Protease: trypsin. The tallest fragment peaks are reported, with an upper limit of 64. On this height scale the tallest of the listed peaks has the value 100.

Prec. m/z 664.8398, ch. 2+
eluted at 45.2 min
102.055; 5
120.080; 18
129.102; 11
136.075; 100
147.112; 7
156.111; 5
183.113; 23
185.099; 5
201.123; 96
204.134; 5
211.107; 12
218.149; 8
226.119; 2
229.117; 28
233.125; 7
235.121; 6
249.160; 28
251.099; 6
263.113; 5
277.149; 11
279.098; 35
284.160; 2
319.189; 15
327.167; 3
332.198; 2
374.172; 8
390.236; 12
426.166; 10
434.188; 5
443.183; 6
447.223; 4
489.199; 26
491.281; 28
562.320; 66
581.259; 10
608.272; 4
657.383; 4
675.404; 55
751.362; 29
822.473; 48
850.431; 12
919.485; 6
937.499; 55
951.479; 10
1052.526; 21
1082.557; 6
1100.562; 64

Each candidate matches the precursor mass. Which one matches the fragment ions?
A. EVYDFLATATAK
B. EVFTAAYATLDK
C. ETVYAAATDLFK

The peptide is EVYDFLATATAK (A). Series b and y, matched ions: 10 for A, 3 for B and 1 for C.

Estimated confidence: 0.99
Matched peaks: 147.11 [y_1] | 218.15 [y_2] | 390.24 [y_4] | 491.28 [y_5] | 562.32 [y_6] | 675.40 [y_7] | 822.47 [y_8] | 937.50 [y_9] | 1100.56 [y_10] | 229.12 [b_2] | 129.10 [y_1-H2O] | 919.49 [y_9-H2O] | 1082.56 [y_10-H2O] | 211.11 [b_2-H2O] | 374.17 [b_3-H2O] | 489.20 [b_4-H2O] | 102.06 [a_1] | 201.12 [a_2] | 279.10 [internal YD] | 332.20 [internal FLA] | 426.17 [internal YDF] | 447.22 [internal DFLA] | 120.08 [imm F] | 136.08 [imm Y]